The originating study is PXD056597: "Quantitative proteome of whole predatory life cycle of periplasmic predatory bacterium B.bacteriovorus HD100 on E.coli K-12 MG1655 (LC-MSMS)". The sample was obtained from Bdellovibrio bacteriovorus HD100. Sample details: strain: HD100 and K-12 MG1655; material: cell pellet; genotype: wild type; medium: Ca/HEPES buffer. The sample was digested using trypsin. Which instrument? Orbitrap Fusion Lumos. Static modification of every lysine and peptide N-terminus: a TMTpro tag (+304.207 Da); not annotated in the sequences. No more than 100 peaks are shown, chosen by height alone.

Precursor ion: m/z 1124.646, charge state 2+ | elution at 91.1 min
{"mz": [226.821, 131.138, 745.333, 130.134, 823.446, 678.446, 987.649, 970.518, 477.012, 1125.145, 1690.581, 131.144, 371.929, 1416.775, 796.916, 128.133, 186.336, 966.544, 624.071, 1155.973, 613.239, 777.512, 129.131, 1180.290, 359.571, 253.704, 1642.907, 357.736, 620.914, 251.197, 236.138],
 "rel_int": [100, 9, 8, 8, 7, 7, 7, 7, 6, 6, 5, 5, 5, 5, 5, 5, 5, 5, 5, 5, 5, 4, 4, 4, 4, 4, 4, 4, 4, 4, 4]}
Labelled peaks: 131.138 tag reporter, 130.134 tag reporter, 823.446 b4, 678.446 y3, 987.649 y6, 970.518 b5, 131.144 tag reporter, 128.133 tag reporter, 777.512 y4, 129.131 tag reporter
Rank 1: EFELFYQPIVNLK (90%)
Chemical formula: C96[13C]14H168N18[15N]4O27
Share of listed intensity explained: 24%
Backbone bonds with an ion: 5 of 12
Protein's organism: Bdellovibrio bacteriovorus
Observed mass: 2247.277 Da
Order not shown by the fragments: E1-L4, Y6-Q7, P8-I9, N11-K13